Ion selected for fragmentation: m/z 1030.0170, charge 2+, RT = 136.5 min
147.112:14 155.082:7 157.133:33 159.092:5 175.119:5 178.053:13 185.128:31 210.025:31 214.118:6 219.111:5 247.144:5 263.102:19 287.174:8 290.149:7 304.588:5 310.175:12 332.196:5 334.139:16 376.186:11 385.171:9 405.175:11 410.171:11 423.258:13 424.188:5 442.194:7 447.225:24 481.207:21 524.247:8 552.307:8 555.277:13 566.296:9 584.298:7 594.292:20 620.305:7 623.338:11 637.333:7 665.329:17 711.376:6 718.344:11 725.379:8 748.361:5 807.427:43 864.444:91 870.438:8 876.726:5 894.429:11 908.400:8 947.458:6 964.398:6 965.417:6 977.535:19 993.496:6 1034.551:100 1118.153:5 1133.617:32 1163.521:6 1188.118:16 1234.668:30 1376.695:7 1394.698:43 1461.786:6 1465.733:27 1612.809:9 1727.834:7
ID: AIFDFAC(cam)TVGLGPSAELYK
Match confidence: 99%
Close rivals: n/a
Molecular formula: C95H143N21O28S
Intensity explained: 74%
Bond coverage: 16 of 18
Observed mass: 2058.019 Da
Assignments:
147.112  y_1
155.082  GP internal
157.133  a_2
185.128  b_2
219.111  FA internal
263.102  FD internal
310.175  y_2
332.196  b_3
334.139  DFA internal
376.186  IFD internal
385.171  PSAE internal
410.171  FDF internal
423.258  y_3
447.225  b_4
481.207  FDFA internal
552.307  y_4
566.296  a_5
594.292  b_5
623.338  y_5
637.333  a_6
665.329  b_6
807.427  y_7
864.444  y_8
908.400  b_8-H2O
977.535  y_9
1034.551  y_10
1133.617  y_11
1234.668  y_12
1376.695  y_13-H2O
1394.698  y_13
1465.733  y_14
1612.809  y_15
1727.834  y_16

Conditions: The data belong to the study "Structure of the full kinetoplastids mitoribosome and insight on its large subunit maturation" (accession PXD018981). Species listed for the study: Leishmania tarentolae and Trypanosoma cruzi cruzi. Cleavage enzyme: trypsin. The instrument in this experiment was Q Exactive.